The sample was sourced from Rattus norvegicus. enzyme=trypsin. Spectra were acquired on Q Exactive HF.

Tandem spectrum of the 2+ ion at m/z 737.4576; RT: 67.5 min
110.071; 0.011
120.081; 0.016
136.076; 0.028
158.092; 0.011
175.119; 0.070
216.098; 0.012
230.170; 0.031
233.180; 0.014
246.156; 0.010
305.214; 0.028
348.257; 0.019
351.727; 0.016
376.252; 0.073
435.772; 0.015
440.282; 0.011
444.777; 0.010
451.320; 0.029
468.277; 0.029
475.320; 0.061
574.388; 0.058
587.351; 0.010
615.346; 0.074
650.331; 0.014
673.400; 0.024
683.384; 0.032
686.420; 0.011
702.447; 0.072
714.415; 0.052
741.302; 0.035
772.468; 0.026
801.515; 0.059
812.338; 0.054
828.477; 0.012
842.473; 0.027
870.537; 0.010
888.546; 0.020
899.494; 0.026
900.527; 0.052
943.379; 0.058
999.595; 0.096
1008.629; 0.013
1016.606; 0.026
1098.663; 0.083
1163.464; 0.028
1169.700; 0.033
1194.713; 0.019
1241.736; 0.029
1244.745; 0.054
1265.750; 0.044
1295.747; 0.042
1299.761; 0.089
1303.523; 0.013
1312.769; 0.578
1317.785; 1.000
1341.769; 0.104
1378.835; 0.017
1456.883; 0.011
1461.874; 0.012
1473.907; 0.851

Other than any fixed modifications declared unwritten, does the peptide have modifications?
Yes, record a TMTpro tag on the N-terminus.

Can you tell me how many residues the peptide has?
Residue count: 11.

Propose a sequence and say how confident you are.
(+304.21)-AVVQVSQIVAR
ID confidence: high, 99%
Not ruled out: nothing close

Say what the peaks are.
158.092 -> y1-NH3+ | 175.119 -> y1+ | 246.156 -> y2+ | 305.214 -> cleaved tag | 348.257 -> a1+ | 376.252 -> b1+ | 475.320 -> b2+ | 574.388 -> b3+ | 673.400 -> y6+ | 702.447 -> b4+ | 772.468 -> y7+ | 801.515 -> b5+ | 870.537 -> b6-H2O+ | 888.546 -> b6+ | 900.527 -> y8+ | 999.595 -> y9+ | 1016.606 -> b7+ | 1098.663 -> y10+ | 1473.907 -> p+

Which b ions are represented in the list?
b1, b2, b3, b4, b5, b6 and b7.

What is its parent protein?
L-xylulose reductase (Dcxr, Q920P0), residues 110 to 120.

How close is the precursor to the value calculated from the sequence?
The computed m/z is 737.4573; the error is therefore +0.5 ppm.

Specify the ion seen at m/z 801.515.
Ion b5+ is the peak at m/z 801.515: the first 5 residues (AVVQV), charge 1+.